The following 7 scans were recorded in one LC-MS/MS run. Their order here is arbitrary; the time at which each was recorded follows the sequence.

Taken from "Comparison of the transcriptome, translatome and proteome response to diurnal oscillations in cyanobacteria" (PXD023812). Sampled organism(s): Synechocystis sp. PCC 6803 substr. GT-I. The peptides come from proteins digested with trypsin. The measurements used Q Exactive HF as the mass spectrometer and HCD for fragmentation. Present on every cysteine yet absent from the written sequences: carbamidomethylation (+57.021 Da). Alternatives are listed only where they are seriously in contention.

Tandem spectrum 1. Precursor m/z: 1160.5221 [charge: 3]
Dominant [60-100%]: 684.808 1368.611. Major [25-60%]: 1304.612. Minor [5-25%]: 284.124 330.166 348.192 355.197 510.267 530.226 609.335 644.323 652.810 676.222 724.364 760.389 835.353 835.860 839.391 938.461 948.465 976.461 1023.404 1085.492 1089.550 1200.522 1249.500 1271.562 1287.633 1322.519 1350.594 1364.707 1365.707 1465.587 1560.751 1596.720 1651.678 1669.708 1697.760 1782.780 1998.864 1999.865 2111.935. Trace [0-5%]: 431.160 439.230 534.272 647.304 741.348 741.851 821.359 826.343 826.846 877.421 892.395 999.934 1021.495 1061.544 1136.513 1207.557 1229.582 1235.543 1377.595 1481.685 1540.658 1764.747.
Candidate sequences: {"AYIWDDSGDPEKYEITDIPADM(ox)VDDVATYR": "99%"}
Fragment assignments:
439.230: y3 +TYR
510.267: y4 +A
609.335: y5 +V
724.364: y6 +D
839.391: y7 +D
938.461: y8 +V
1085.492: y9 +M(ox)
1200.522: y10 +D
1271.562: y11 +A
1368.611: y12 +P
684.808: y12²⁺
1481.685: y13 +I
741.348: y13²⁺
1596.720: y14 +D
1697.760: y15 +T
348.192: b3 +AYI
534.272: b4 +W
1023.404: b9
1249.500: b11 +PE
1377.595: b12 +K
1540.658: b13 +Y
1669.708: b14 +E
835.353: b14²⁺
1782.780: b15 +I
1998.864: b17 +TD
999.934: b17²⁺
2111.935: b18 +I
1021.495: y9-CH4SO
1207.557: y11-CH4SO
1304.612: y12-CH4SO
1350.594: y12-H2O
652.810: y12-CH4SO²⁺
1651.678: b14-H2O
826.343: b14-H2O²⁺
826.846: b14-NH3²⁺
284.124: internal-PAD
330.166: internal-ITD
355.197: internal-PEK
431.160: internal-PADM(ox)
530.226: internal-IWDD
647.304: internal-PEKYE
760.389: internal-PEKYEI
741.851: y13²⁺ 13C
835.860: b14²⁺ 13C
1999.865: b17 13C
Elution time: 55.2 minutes

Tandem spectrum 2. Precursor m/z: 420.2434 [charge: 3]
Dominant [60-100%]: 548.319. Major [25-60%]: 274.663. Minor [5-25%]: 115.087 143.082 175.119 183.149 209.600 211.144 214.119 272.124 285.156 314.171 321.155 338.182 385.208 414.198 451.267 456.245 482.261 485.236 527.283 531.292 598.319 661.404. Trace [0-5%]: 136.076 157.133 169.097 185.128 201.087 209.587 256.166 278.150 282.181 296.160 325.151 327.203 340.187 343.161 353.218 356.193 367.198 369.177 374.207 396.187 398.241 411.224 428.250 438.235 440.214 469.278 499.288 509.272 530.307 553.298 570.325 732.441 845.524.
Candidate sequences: {"AAAAELAIPLYR": "99%"}
Fragment assignments:
175.119: y1 +R
338.182: y2 +Y
451.267: y3 +L
548.319: y4 +P
274.663: y4²⁺
661.404: y5 +I
732.441: y6 +A
845.524: y7 +L
143.082: b2 +AA
214.119: b3 +A
285.156: b4 +A
414.198: b5 +E
527.283: b6 +L
598.319: b7 +A
321.155: y2-NH3
530.307: y4-H2O
531.292: y4-NH3
396.187: b5-H2O
509.272: b6-H2O
115.087: a2
499.288: a6
570.325: a7
157.133: internal-LA-CO
183.149: internal-IP-CO
185.128: internal-LA
201.087: internal-AE
211.144: internal-IP
272.124: internal-AAE
282.181: internal-AIP
296.160: internal-AEL-H2O
314.171: internal-AEL
343.161: internal-AAAE
374.207: internal-PLY
385.208: internal-AAEL
136.076: imm(Y)
Elution time: 48.6 minutes

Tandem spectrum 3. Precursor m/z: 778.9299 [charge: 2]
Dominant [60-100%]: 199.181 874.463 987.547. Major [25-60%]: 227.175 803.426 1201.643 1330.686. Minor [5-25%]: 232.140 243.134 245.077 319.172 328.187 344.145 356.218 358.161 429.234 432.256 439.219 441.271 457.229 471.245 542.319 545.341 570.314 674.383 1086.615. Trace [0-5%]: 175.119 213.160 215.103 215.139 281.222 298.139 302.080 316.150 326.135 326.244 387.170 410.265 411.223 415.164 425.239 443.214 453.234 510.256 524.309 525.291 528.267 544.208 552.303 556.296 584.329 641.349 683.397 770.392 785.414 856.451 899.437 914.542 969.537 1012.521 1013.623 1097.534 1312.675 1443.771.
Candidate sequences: {"LLEDVLAEEILSGR": "99%"}
Fragment assignments:
175.119: y1 +R
232.140: y2 +G
319.172: y3 +S
432.256: y4 +L
545.341: y5 +I
674.383: y6 +E
803.426: y7 +E
874.463: y8 +A
987.547: y9 +L
1086.615: y10 +V
1201.643: y11 +D
1330.686: y12 +E
1443.771: y13 +L
227.175: b2 +LL
356.218: b3 +E
471.245: b4 +D
570.314: b5 +V
683.397: b6 +L
1012.521: b9 +AEE
785.414: y7-H2O
856.451: y8-H2O
969.537: y9-H2O
1312.675: y12-H2O
453.234: b4-H2O
552.303: b5-H2O
199.181: a2
542.319: a5
213.160: internal-VL
215.103: internal-DV
215.139: internal-LE-CO
243.134: internal-LE
245.077: internal-ED
326.135: internal-EDV-H2O
328.187: internal-DVL
344.145: internal-EDV
358.161: internal-LED
443.214: internal-LAEE
457.229: internal-LEDV
Elution time: 65.2 minutes

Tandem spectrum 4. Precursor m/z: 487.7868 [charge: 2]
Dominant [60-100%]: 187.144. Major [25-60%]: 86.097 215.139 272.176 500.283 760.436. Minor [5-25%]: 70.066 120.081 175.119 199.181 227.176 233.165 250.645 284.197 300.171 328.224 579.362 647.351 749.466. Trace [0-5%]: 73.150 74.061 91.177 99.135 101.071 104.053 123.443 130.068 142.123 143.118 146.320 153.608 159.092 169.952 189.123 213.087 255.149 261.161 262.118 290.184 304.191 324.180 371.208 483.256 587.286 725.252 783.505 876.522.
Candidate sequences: {"TILFPLDR": "95%"}
Fragment assignments:
175.119: y1 +R
500.283: y4 +PLD
250.645: y4²⁺
647.351: y5 +F
324.180: y5²⁺
760.436: y6 +L
215.139: b2 +TI
328.224: b3 +L
483.256: y4-NH3
74.061: a1
187.144: a2
199.181: internal-IL-CO
227.176: internal-IL
233.165: internal-LF-CO
261.161: internal-LF
70.066: imm(P)
86.097: imm(L/I)
120.081: imm(F)
Elution time: 50.6 minutes

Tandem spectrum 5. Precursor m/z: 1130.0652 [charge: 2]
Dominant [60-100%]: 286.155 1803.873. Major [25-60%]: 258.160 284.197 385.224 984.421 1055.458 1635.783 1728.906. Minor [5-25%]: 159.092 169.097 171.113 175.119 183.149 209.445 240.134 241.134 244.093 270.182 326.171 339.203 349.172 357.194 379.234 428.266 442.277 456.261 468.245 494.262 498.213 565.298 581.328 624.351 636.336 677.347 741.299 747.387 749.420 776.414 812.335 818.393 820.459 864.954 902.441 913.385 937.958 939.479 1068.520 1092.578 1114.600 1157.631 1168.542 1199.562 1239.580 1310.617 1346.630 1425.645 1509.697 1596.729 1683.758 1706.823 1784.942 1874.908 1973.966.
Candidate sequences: {"WVVAPAPIDAAIAATAQDYCR": "99%"}
Fragment assignments:
175.119: y1 +R
498.213: y3 +YC
741.299: y5 +QD
812.335: y6 +A
913.385: y7 +T
984.421: y8 +A
1055.458: y9 +A
1168.542: y10 +I
1239.580: y11 +A
1310.617: y12 +A
1425.645: y13 +D
1635.783: y15 +PI
818.393: y15²⁺
1706.823: y16 +A
1803.873: y17 +P
902.441: y17²⁺
1874.908: y18 +A
937.958: y18²⁺
1973.966: y19 +V
286.155: b2 +WV
385.224: b3 +V
456.261: b4 +A
624.351: b6 +PA
258.160: a2
428.266: a4
169.097: internal-AP
171.113: internal-VA
240.134: internal-APA
244.093: internal-QD
270.182: internal-VVA
326.171: internal-PID
339.203: internal-VAPA
379.234: internal-PAPI
468.245: internal-PIDAA
494.262: internal-PAPID
565.298: internal-PAPIDA
581.328: internal-PIDAAI
159.092: imm(W)
Elution time: 62.5 minutes

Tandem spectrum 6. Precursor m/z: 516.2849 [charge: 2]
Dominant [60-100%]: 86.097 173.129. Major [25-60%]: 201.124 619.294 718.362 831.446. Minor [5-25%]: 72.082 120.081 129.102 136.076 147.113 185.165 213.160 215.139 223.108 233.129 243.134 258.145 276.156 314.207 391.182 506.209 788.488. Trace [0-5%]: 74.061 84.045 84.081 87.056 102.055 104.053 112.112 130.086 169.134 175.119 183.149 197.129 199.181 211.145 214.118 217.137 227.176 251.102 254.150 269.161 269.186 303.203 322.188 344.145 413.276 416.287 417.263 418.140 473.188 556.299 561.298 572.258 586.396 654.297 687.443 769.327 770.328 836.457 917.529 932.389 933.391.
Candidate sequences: {"SLLVLDDEK": "99%"}
Fragment assignments:
147.113: y1 +K
276.156: y2 +E
391.182: y3 +D
506.209: y4 +D
619.294: y5 +L
718.362: y6 +V
831.446: y7 +L
201.124: b2 +SL
314.207: b3 +L
413.276: b4 +V
129.102: y1-H2O
130.086: y1-NH3
258.145: y2-H2O
173.129: a2
185.165: internal-LV-CO
199.181: internal-LL-CO
213.160: internal-LV
227.176: internal-LL
344.145: internal-LDD
473.188: internal-LDDE
72.082: imm(V)
84.045: imm(E-H2O)
84.081: imm(K-NH3)
86.097: imm(L/I)
102.055: imm(E)
Elution time: 41.9 minutes

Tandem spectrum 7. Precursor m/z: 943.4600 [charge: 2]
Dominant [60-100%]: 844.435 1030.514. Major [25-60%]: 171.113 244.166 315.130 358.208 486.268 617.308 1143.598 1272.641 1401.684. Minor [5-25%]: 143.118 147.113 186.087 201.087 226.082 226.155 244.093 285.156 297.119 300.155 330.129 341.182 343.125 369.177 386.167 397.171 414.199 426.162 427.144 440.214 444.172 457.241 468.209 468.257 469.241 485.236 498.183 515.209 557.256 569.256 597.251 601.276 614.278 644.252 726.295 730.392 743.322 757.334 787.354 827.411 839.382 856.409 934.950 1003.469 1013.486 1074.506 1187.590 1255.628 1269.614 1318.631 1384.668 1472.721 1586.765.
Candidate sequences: {"VAENAEELWNLMQNPK": "99%"}
Fragment assignments:
147.113: y1 +K
244.166: y2 +P
358.208: y3 +N
486.268: y4 +Q
617.308: y5 +M
730.392: y6 +L
844.435: y7 +N
1030.514: y8 +W
1143.598: y9 +L
1272.641: y10 +E
1401.684: y11 +E
1472.721: y12 +A
1586.765: y13 +N
171.113: b2 +VA
300.155: b3 +E
414.199: b4 +N
485.236: b5 +A
614.278: b6 +E
743.322: b7 +E
856.409: b8 +L
1269.614: b11 +WNL
226.155: y2-H2O
341.182: y3-NH3
468.257: y4-H2O
469.241: y4-NH3
827.411: y7-NH3
1013.486: y8-NH3
1384.668: y11-NH3
397.171: b4-NH3
468.209: b5-NH3
597.251: b6-NH3
726.295: b7-NH3
839.382: b8-NH3
143.118: a2
457.241: a5
934.950: parent-NH3²⁺
186.087: internal-NA
201.087: internal-AE
226.082: internal-EN-H2O
244.093: internal-EN
297.119: internal-AEN-H2O
315.130: internal-AEN
330.129: internal-AEE
386.167: internal-AENA
444.172: internal-ENAE
Elution time: 55.0 minutes